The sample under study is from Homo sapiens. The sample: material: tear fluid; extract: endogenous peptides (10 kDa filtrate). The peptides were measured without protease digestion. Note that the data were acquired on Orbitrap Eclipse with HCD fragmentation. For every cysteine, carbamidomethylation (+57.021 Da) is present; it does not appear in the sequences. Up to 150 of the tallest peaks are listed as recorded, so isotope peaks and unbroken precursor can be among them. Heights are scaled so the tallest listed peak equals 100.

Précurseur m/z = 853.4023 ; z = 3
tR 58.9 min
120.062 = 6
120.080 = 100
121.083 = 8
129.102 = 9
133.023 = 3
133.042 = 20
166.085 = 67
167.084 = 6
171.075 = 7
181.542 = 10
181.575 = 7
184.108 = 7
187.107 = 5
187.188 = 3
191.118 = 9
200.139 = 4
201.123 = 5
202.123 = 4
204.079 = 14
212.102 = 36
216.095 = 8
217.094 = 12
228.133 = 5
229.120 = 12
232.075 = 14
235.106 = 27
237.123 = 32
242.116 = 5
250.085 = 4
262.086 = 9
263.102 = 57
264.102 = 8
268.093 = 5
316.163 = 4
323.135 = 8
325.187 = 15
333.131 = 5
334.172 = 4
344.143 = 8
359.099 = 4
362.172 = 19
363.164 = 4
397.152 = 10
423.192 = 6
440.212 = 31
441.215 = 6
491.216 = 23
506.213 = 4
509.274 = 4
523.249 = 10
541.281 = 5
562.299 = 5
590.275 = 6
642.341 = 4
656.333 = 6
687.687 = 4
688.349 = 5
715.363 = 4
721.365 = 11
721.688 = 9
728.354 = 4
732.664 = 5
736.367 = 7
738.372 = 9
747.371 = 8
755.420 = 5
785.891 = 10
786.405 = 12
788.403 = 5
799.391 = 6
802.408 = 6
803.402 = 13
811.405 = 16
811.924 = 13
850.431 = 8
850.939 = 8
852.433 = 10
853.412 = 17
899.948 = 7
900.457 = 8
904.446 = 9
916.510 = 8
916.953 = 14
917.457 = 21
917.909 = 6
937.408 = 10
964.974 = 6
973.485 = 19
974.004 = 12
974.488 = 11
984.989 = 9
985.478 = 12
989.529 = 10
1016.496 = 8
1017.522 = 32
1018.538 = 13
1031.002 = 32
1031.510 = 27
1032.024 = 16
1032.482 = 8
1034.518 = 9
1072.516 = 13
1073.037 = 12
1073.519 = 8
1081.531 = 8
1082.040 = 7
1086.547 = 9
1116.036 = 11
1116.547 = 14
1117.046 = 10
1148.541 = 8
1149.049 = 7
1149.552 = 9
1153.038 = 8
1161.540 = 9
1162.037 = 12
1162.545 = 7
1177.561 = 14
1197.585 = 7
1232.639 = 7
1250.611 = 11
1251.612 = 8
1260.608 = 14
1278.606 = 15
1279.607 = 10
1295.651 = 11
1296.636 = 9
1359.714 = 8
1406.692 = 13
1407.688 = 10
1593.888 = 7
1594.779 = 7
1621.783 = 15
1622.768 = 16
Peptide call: FDVEVGRTICTKSQPNLDTCAF
Match confidence: almost certain
PTMs: only the fixed ones
Monoisotopic mass: 2557.1941 Da
Backbone bonds with an ion: 18 of 21
Observed mass: 2557.185 Da
Annotated peaks: 120.080 -> immonium F | 121.083 -> immonium F iso1 | 133.042 -> immonium C(cam) | 166.085 -> y1 | 184.108 -> PN-CO internal | 200.139 -> NL-CO internal | 204.079 -> CA-CO internal | 212.102 -> PN internal | 216.095 -> SQ internal | 228.133 -> NL internal | 232.075 -> CA internal | 235.106 -> a2 | 237.123 -> y2 | 262.086 -> CT internal | 263.102 -> b2 | 264.102 -> b2 iso1 | 325.187 -> PNL internal | 334.172 -> a3 | 344.143 -> DVE internal | 362.172 -> b3 | 397.152 -> y3 | 440.212 -> PNLD internal | 441.215 -> PNLD internal iso1 | 491.216 -> b4 | 509.274 -> b9++ | 590.275 -> b5 | 738.372 -> b13-H2O++ | 747.371 -> b13++ | 802.408 -> b14-H2O++ | 803.402 -> b7 | 811.405 -> b14++ | 904.446 -> b8 | 916.953 -> b16++ | 917.457 -> b16++ iso1 | 937.408 -> y8 | 964.974 -> b17-NH3++ | 973.485 -> b17++ | 1017.522 -> b9 | 1031.002 -> b18++ | 1031.510 -> b18++ iso1 | 1034.518 -> y18++ | 1072.516 -> b19-H2O++ | 1073.037 -> b19-NH3++ | 1081.531 -> b19++ | 1082.040 -> b19++ iso1 | 1148.541 -> y20++ | 1149.049 -> y20++ iso1 | 1149.552 -> y20++ iso2 | 1153.038 -> b20-NH3++ | 1161.540 -> b20++ | 1162.037 -> b20++ iso1 | 1162.545 -> b20++ iso2 | 1177.561 -> b10 | 1250.611 -> a11 | 1251.612 -> a11 iso1 | 1260.608 -> b11-H2O | 1278.606 -> b11 | 1279.607 -> b11 iso1 | 1406.692 -> b12 | 1407.688 -> b12 iso1 | 1621.783 -> b14